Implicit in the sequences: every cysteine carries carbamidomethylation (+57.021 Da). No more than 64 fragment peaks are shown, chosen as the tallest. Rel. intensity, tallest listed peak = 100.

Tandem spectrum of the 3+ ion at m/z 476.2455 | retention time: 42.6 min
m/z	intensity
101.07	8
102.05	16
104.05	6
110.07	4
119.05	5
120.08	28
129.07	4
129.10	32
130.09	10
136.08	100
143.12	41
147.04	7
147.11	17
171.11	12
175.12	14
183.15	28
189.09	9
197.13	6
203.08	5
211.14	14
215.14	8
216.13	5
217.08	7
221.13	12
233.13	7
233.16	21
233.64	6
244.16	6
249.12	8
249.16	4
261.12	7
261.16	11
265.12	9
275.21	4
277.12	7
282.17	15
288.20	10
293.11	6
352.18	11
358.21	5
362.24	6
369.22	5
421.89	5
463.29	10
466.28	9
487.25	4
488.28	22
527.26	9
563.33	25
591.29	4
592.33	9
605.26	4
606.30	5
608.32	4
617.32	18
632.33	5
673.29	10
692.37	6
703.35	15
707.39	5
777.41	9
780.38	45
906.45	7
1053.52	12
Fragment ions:
| m/z | ion |
|---|---|
| 101.07 | immonium Q |
| 102.05 | immonium E |
| 120.08 | immonium F |
| 129.10 | y1-H2O |
| 130.09 | y1-NH3 |
| 136.08 | immonium Y |
| 147.11 | y1 |
| 233.13 | a2 |
| 261.12 | b2 |
| 275.21 | y2 |
| 352.18 | y6-NH3(2+) |
| 358.21 | int(PIF) |
| 362.24 | y3 |
| 421.89 | y11(3+) |
| 463.29 | y4 |
| 487.25 | int(PIFE) |
| 527.26 | y9(2+) |
| 592.33 | y5 |
| 632.33 | y11(2+) |
| 703.35 | y6-NH3 |
| 777.41 | y7 |
| 906.45 | y8 |
| 1053.52 | y9 |
Assignment: YPIFEGQETSKK, 99%
PTMs: none; Formula: C65H99N15O21; Matched intensity: 43%; Cleavages seen: 10 of 11; Source protein: Glycine--tRNA ligase (GARS1, A0A671WH87); Residues: 743-754; Species: Sparus aurata; Order not fixed by the main ion series: G6-Q7

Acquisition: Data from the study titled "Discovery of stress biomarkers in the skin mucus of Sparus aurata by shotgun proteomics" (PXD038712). The specimen is from Sparus aurata. Experimental condition: material: skin mucus; treatment: repeated net-handling. Digested with trypsin. The instrument in this experiment was Q Exactive.